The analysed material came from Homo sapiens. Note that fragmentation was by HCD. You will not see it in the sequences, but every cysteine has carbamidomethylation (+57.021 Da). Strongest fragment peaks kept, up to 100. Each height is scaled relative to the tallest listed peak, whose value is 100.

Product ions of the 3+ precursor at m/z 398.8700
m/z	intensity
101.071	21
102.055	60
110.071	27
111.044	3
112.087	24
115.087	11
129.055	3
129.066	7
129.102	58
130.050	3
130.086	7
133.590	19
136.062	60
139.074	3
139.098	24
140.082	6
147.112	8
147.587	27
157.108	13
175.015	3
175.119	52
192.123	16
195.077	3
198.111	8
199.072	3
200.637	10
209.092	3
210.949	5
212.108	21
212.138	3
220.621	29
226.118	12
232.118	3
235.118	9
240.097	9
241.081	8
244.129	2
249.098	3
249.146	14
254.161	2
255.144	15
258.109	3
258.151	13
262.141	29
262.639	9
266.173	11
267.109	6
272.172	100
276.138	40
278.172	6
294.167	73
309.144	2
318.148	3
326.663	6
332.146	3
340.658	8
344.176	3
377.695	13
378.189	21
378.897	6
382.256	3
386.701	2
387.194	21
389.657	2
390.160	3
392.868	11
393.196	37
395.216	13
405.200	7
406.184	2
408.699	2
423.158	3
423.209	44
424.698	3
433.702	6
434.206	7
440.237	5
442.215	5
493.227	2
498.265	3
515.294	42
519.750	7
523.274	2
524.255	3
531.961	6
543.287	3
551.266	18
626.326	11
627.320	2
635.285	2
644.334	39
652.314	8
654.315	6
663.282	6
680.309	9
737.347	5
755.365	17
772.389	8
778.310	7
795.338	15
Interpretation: RHEQEDKPR (almost certain)
Modifications: none | Monoisotopic mass: 1193.5901 Da | Precursor error: -1.6 ppm | Matched intensity: 68% | Cleavages seen: 8 of 8 | Protein's organism: Homo sapiens | Neutral mass: 1193.588 Da
Peak assignments: 175.119: y1 | 272.172: y2 | 200.637: y3(2+) | 515.294: y4 | 258.151: y4(2+) | 644.334: y5 | 772.389: y6 | 386.701: y6(2+) | 519.750: y8(2+) | 294.167: b2 | 147.587: b2(2+) | 423.209: b3 | 212.108: b3(2+) | 551.266: b4 | 276.138: b4(2+) | 680.309: b5 | 340.658: b5(2+) | 795.338: b6 | 157.108: y1-18 | 254.161: y2-18 | 255.144: y2-17 | 382.256: y3-18 | 192.123: y3-17(2+) | 498.265: y4-17 | 249.146: y4-18(2+) | 626.326: y5-18 | 755.365: y6-17 | 377.695: y6-18(2+) | 378.189: y6-17(2+) | 442.215: y7-18(2+) | 139.074: b2-17(2+) | 405.200: b3-18 | 406.184: b3-17 | 663.282: b5-17 | 332.146: b5-17(2+) | 778.310: b6-17 | 389.657: b6-17(2+) | 266.173: a2 | 395.216: a3 | 523.274: a4 | 652.314: a5 | 392.868: precursor-18(3+) | 393.196: precursor-17(3+) | 240.097: EQ-18 internal | 244.129: DK internal | 249.098: HE-18 internal | 258.109: EQ internal | 267.109: HE internal | 101.071: imm Q | 102.055: imm E | 110.071: imm H | 112.087: imm R-17